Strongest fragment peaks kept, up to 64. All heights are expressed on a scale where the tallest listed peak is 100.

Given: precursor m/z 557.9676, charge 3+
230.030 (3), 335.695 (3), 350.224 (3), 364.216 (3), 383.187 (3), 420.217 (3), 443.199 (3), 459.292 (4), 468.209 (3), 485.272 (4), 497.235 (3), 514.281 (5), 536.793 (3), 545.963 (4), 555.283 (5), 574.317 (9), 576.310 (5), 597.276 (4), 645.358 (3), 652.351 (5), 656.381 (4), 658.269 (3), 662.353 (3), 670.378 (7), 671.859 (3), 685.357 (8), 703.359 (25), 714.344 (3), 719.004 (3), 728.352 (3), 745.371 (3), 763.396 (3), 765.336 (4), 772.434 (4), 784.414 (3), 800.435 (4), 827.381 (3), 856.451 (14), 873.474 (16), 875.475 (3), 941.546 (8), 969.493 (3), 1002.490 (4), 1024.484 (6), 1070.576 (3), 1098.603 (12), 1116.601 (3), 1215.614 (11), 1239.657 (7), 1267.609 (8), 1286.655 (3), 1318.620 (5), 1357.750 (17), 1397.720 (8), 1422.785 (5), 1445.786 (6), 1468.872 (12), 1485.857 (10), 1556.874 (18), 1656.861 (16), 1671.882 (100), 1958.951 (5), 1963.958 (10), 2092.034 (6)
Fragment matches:
| m/z | ion |
|---|---|
| 1671.882 | precursor |
| 703.359 | y6 |
| 1556.874 | y14 |
| 1357.750 | y12 |
| 873.474 | y8 |
| 856.451 | b8 |
| 574.317 | y5 |
| 1267.609 | b12-17 |
| 1397.720 | b13 |
| 685.357 | y6-18 |
| 670.378 | b6 |
| 459.292 | y4 |
| 485.272 | b9^2 |
| 763.396 | b14^2 |
| 420.217 | b8-17^2 |
| 335.695 | b6^2 |
Match: DAKNKLEGLEDALQK [0.99]
Modifications: none
Mass error: -1.8 ppm
Intensity explained: 51%
Order taken from the database: A2-K3, N4-L6, A12-L13

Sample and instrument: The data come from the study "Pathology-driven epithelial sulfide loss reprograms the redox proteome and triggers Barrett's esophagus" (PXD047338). Sample origin: Homo sapiens. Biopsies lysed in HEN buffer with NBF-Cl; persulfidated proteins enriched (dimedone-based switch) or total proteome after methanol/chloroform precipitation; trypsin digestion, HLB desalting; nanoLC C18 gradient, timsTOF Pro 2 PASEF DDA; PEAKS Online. Conditions of this sample: material: esophageal biopsy. Proteins were digested with trypsin. Acquired on timsTOF Pro 2.